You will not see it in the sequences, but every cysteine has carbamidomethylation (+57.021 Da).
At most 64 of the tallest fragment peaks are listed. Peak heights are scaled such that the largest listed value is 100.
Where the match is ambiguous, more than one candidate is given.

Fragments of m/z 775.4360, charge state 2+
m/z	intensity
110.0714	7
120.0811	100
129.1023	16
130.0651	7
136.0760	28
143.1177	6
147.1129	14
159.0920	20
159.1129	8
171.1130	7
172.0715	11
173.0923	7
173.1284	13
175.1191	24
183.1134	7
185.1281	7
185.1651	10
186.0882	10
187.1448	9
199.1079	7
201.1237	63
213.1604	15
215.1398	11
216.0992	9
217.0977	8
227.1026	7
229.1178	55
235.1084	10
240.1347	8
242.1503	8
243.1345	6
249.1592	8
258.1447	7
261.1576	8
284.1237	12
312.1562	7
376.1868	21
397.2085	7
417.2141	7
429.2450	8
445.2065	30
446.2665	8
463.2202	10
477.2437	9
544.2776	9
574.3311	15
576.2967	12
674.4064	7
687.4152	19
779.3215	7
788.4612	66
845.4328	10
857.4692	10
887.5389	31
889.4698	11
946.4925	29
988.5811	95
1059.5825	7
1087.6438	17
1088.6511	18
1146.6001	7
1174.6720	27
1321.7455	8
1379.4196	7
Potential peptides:
#1 DLFSVTVTLQSLAR 0.99
PTMs: none; Elemental formula: C69H116N18O22; Precursor error: +4.1 ppm; Intensity explained: 66%; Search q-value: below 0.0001; Observed mass: 1548.857 Da; Stretches of unproven order: D1-L2, S11-A13
Labelled peaks:
120.0811	immonium F
175.1191	y1
185.1281	int LA
187.1448	int TL-CO
201.1237	a2
215.1398	int TL
216.0992	int QS
217.0977	int FS-H2O
229.1178	b2
235.1084	int FS
242.1503	int LQ
261.1576	int LF
376.1868	b3
429.2450	y4-NH3
445.2065	b4-H2O
446.2665	y4
463.2202	b4
544.2776	b5-H2O
574.3311	y5
687.4152	y6
788.4612	y7
845.4328	b8-H2O
887.5389	y8
988.5811	y9
1087.6438	y10
1088.6511	y10 13C
1174.6720	y11
1321.7455	y12

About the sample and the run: The peptides result from digestion with trypsin. For these spectra the fragmentation method was HCD.